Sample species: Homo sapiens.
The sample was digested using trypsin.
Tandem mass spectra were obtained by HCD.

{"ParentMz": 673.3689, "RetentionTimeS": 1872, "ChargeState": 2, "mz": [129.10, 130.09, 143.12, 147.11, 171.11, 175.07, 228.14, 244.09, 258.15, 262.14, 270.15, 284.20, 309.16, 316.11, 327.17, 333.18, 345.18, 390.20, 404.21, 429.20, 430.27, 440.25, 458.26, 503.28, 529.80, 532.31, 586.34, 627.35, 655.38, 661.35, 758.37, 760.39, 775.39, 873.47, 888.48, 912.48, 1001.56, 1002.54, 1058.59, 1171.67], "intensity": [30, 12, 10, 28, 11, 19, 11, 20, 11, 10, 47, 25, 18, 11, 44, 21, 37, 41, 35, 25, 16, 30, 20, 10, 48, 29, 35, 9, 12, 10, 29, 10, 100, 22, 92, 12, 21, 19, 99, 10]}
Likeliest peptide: SSIGLINEKAADK (confidence 0.99)
Elemental formula: C57H100N16O21; From protein: BPI fold-containing family B member 1 (BPIFB1, Q8TDL5); Organism: Homo sapiens; Measured neutral mass: 1344.723 Da; Order not shown by the fragments: none
Marked peaks: 129.10: y1-H2O, 130.09: y1-NH3, 143.12: IG-CO internal, 147.11: y1, 171.11: IG internal, 175.07: b2, 228.14: IN internal, 244.09: NE internal, 258.15: EK internal, 262.14: y2, 270.15: b3-H2O, 284.20: IGL internal, 327.17: b4-H2O, 333.18: y3, 345.18: b4, 404.21: y4, 430.27: a5, 440.25: b5-H2O, 458.26: b5, 529.80: y10^2, 532.31: y5, 586.34: y11^2, 661.35: y6, 758.37: y7-NH3, 775.39: y7, 888.48: y8, 1001.56: y9, 1058.59: y10, 1171.67: y11